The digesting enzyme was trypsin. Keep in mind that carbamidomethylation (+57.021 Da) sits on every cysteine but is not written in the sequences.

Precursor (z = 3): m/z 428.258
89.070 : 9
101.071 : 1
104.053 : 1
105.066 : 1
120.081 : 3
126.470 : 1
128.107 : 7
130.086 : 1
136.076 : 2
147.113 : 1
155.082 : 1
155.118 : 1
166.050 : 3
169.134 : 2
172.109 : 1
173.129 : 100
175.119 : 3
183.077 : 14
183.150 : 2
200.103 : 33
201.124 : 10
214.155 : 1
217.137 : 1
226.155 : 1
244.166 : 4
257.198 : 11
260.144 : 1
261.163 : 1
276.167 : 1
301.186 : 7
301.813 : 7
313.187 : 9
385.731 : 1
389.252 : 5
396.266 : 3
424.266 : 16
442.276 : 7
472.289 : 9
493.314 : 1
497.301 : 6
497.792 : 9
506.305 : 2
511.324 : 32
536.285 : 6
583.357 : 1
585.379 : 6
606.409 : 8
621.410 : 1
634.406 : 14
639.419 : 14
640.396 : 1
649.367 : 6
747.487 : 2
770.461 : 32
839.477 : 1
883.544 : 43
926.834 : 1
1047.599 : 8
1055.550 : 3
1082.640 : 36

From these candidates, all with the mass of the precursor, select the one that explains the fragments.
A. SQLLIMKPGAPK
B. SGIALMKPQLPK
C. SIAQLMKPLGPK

It is C, SIAQLMKPLGPK.

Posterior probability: 99%
Marked peaks: 147.113 y1 | 244.166 y2 | 301.186 y3 | 511.324 y5 | 639.419 y6 | 770.461 y7 | 385.731 y7^2 | 883.544 y8 | 442.276 y8^2 | 506.305 y9^2 | 1082.640 y10 | 201.124 b2 | 130.086 y1-17 | 226.155 y2-18 | 497.792 y9-17^2 | 173.129 a2 | 155.082 GP internal | 172.109 AQ-28 internal | 200.103 AQ internal | 260.144 MK internal | 313.187 IAQ internal | 101.071 immonium Q | 104.053 immonium M